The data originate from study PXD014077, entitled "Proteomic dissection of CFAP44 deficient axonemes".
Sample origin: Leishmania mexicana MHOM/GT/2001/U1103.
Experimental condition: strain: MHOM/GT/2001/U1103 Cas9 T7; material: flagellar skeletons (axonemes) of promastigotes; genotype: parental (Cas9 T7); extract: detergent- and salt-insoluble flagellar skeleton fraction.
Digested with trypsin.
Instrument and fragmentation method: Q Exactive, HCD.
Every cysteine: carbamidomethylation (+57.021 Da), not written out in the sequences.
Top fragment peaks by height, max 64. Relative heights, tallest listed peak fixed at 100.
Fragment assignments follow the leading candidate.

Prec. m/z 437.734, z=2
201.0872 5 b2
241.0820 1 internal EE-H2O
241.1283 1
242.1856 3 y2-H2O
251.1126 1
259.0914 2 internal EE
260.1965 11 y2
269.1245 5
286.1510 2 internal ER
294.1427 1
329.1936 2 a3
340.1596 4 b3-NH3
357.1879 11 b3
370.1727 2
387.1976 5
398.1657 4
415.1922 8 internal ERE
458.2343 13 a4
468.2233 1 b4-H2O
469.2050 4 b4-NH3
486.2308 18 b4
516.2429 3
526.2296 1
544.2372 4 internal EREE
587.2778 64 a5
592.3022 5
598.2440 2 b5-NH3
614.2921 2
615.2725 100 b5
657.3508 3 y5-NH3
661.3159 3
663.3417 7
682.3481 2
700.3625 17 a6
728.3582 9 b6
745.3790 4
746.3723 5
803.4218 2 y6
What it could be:
* AEREELK: 45%
* AEREEIK: 45%
The I/L forms fit the peaks equally well.
Neutral mass: 873.453 Da